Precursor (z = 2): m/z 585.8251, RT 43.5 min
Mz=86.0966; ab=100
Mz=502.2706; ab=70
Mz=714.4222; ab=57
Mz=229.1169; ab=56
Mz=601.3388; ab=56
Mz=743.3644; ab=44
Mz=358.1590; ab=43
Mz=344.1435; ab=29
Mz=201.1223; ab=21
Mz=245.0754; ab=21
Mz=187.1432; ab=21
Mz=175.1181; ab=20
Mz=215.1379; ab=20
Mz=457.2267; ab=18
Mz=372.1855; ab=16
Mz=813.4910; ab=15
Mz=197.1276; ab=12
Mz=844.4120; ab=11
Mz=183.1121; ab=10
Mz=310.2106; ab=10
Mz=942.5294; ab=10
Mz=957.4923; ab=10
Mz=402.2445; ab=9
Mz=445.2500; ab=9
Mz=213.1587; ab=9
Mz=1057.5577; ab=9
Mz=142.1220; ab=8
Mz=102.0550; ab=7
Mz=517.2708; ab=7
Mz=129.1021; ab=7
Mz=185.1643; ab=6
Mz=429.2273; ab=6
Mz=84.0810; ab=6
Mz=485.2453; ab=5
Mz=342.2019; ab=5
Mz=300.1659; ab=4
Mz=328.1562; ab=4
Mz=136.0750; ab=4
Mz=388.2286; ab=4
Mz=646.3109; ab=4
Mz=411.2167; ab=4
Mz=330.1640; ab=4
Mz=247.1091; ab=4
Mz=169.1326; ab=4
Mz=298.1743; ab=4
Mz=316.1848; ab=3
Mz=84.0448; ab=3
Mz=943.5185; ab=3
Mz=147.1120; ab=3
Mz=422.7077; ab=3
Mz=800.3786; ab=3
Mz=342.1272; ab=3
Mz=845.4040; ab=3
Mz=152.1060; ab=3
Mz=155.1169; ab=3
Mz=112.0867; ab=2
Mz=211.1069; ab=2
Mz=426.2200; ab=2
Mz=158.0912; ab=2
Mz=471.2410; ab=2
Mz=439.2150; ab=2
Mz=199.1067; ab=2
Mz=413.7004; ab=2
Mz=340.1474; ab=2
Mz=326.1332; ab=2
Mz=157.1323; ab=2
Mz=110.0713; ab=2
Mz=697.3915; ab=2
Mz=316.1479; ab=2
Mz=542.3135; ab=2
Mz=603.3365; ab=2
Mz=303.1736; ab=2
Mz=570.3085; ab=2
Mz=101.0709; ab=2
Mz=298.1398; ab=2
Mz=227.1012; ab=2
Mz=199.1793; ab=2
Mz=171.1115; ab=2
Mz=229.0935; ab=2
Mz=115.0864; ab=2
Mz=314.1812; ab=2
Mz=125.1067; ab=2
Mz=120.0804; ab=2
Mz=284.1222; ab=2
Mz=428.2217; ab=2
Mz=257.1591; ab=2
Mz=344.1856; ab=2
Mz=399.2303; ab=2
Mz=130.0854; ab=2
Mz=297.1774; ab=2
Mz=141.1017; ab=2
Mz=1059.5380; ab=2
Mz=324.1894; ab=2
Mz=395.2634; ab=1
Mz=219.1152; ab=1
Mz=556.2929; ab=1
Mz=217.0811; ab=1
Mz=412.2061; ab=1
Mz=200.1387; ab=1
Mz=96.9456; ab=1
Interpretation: IDEVLVGGGGVR
Chance of being right: 99%
Mods: none
Theoretical neutral mass: 1169.6404 Da
Backbone bonds with an ion: 9 of 11
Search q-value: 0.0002
Protein match: Anhydro-N-acetylmuramic acid kinase (anmK, A0A0K2G7A3)
Protein positions: 302-313
Measured neutral mass: 1169.636 Da
Residues whose order the peaks leave open: G9-V11
Peak identities:
175.1181 y1+
388.2286 y4+
445.2500 y5+
502.2706 y6+
601.3388 y7+
714.4222 y8+
813.4910 y9+
942.5294 y10+
1057.5577 y11+
229.1169 b2+
358.1590 b3+
457.2267 b4+
570.3085 b5+
158.0912 y1-NH3+
257.1591 y2-NH3+
314.1812 y3-NH3+
428.2217 y5-NH3+
485.2453 y6-NH3+
697.3915 y8-NH3+
211.1069 b2-H2O+
340.1474 b3-H2O+
439.2150 b4-H2O+
201.1223 a2+
330.1640 a3+
542.3135 a5+
185.1643 int VL-CO
213.1587 int VL
217.0811 int DE-CO
229.0935 int GGGG
245.0754 int DE
324.1894 int EVL-H2O
326.1332 int DEV-H2O
342.2019 int EVL
344.1435 int DEV
84.0448 E-H2O immonium
86.0966 L/I immonium
102.0550 E immonium
112.0867 R-NH3 immonium
Further peaks fit a co-eluting peptide: LTLTPEDVQR/2 at m/z 586.32, with b2+ 215.1379, y2+ 303.1736, y3+ 402.2445, y4+ 517.2708, y5+ 646.3109, y6+ 743.3644, y7+ 844.4120, y8+ 957.4923

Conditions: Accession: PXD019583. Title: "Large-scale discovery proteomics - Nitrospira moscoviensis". The biological source of the sample is Nitrospira moscoviensis. Proteins were proteolysed with trypsin. The peptides were measured on Q Exactive.